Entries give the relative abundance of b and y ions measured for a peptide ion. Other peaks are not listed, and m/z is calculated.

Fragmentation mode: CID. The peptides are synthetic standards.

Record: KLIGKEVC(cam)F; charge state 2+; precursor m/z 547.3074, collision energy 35
(166.086, 8) = y1
(242.186, 13) = b2
(326.117, 39) = y2
(355.270, 22) = b3
(412.292, 7) = b4
(425.185, 5) = y3
(426.718, 2) = y7^2
(464.768, 100) = b8^2
(483.260, 5) = y8^2
(540.387, 19) = b5
(554.228, 3) = y4
(669.429, 10) = b6
(682.323, 1) = y5
(739.344, 42) = y6
(768.498, 39) = b7
(852.428, 87) = y7
(928.528, 10) = b8
(965.512, 70) = y8

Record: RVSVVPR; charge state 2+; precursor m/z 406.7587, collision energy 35
(175.119, 23) = y1
(221.642, 1) = b4^2
(256.177, 7) = b2
(271.176, 1) = b5^2
(272.172, 17) = y2
(279.174, 1) = y5^2
(319.703, 1) = b6^2
(328.708, 2) = y6^2
(343.209, 4) = b3
(371.240, 8) = y3
(442.277, 14) = b4
(470.309, 8) = y4
(541.346, 100) = b5
(557.341, 52) = y5
(638.398, 15) = b6
(656.409, 54) = y6

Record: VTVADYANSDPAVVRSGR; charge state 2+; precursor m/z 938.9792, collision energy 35
(300.192, 1) = b3
(319.172, 1) = y3
(371.229, 1) = b4
(475.274, 1) = y4
(486.256, 1) = b5
(522.283, 1) = y10^2
(574.342, 1) = y5
(579.305, 1) = y11^2
(614.823, 1) = y12^2
(649.319, 3) = b6
(673.410, 1) = y6
(696.355, 26) = y13^2
(720.356, 3) = b7
(744.448, 1) = y7
(753.868, 1) = y14^2
(779.897, 1) = b15^2
(789.387, 1) = y15^2
(823.413, 5) = b16^2
(834.399, 3) = b8
(838.921, 1) = y16^2
(841.500, 100) = y8
(921.431, 7) = b9
(956.527, 1) = y9
(1036.458, 17) = b10
(1043.559, 1) = y10
(1133.511, 1) = b11
(1157.602, 1) = y11
(1204.548, 1) = b12
(1228.639, 1) = y12
(1303.616, 1) = b13
(1391.703, 1) = y13
(1506.729, 1) = y14
(1558.786, 1) = b15
(1577.767, 1) = y15
(1645.818, 1) = b16
(1676.835, 1) = y16
(1702.839, 1) = b17

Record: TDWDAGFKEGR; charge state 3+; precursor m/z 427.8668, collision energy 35
(175.119, 1) = y1
(181.095, 1) = y3^2
(217.082, 74) = b2
(232.140, 7) = y2
(245.143, 1) = y4^2
(318.677, 2) = y5^2
(347.188, 5) = y6^2
(361.183, 4) = y3
(382.706, 76) = y7^2
(403.161, 4) = b3
(440.220, 31) = y8^2
(461.209, 1) = b8^2
(489.278, 2) = y4
(518.188, 15) = b4
(525.730, 2) = b9^2
(533.259, 17) = y9^2
(554.241, 1) = b10^2
(589.225, 1) = b5
(590.773, 100) = y10^2
(636.346, 1) = y5
(646.247, 1) = b6
(693.368, 1) = y6
(764.405, 2) = y7
(793.315, 1) = b7
(879.432, 1) = y8
(921.410, 1) = b8

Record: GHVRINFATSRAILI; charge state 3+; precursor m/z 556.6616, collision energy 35
(195.088, 3) = b2
(225.632, 1) = b4^2
(245.186, 7) = y2
(282.174, 1) = b5^2
(293.208, 1) = y5^2
(294.156, 1) = b3
(336.724, 1) = y6^2
(339.196, 3) = b6^2
(358.270, 1) = y3
(387.248, 1) = y7^2
(412.730, 9) = b7^2
(422.766, 1) = y8^2
(429.307, 1) = y4
(448.248, 16) = b8^2
(450.257, 1) = b4
(496.300, 1) = y9^2
(498.772, 5) = b9^2
(542.288, 3) = b10^2
(563.341, 1) = b5
(585.408, 1) = y5
(609.864, 1) = y11^2
(620.339, 3) = b11^2
(655.857, 8) = b12^2
(672.440, 5) = y6
(677.384, 3) = b6
(687.914, 6) = y12^2
(712.399, 72) = b13^2
(737.449, 24) = y13^2
(768.942, 100) = b14^2
(773.488, 17) = y7
(824.453, 1) = b7
(844.525, 4) = y8
(895.490, 1) = b8
(991.594, 1) = y9
(1105.636, 1) = y10

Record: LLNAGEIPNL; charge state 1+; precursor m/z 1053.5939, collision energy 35
(341.218, 1) = b3
(343.198, 7) = y3
(412.255, 3) = b4
(456.282, 12) = y4
(469.277, 1) = b5
(585.324, 1) = y5
(598.320, 27) = b6
(642.346, 1) = y6
(711.404, 100) = b7
(713.383, 3) = y7
(808.456, 2) = b8
(827.426, 4) = y8
(922.499, 5) = b9
(940.510, 1) = y9

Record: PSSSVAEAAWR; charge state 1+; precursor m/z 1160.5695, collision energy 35
(359.156, 1) = b4
(361.198, 2) = y2
(432.235, 7) = y3
(458.225, 9) = b5
(503.272, 100) = y4
(529.262, 19) = b6
(632.315, 4) = y5
(658.304, 12) = b7
(703.352, 12) = y6
(729.341, 24) = b8
(800.378, 32) = b9
(802.421, 18) = y7
(889.453, 21) = y8
(976.485, 27) = y9
(986.458, 21) = b10
(1063.517, 12) = y10

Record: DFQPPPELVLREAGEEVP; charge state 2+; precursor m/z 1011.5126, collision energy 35
(344.182, 3) = y3
(391.161, 6) = b3
(473.224, 5) = y4
(488.214, 4) = b4
(500.259, 1) = y9^2
(530.246, 5) = y5
(585.267, 2) = b5
(601.283, 5) = y6
(670.856, 1) = y12^2
(682.320, 3) = b6
(711.375, 3) = b12^2
(719.383, 2) = y13^2
(730.325, 5) = y7
(746.893, 14) = b13^2
(767.909, 6) = y14^2
(775.404, 7) = b14^2
(811.362, 4) = b7
(816.436, 100) = y15^2
(839.925, 30) = b15^2
(886.427, 15) = y8
(924.446, 7) = b8
(953.981, 16) = b17^2
(953.999, 16) = y17^2
(999.511, 5) = y9
(1023.515, 4) = b9
(1098.579, 4) = y10
(1136.599, 10) = b10
(1211.663, 3) = y11
(1292.700, 9) = b11
(1340.706, 1) = y12
(1421.742, 9) = b12
(1437.758, 3) = y13
(1492.779, 30) = b13
(1534.811, 5) = y14
(1549.801, 7) = b14
(1631.864, 15) = y15
(1678.844, 13) = b15
(1807.886, 7) = b16
(1906.954, 1) = b17
(1906.991, 1) = y17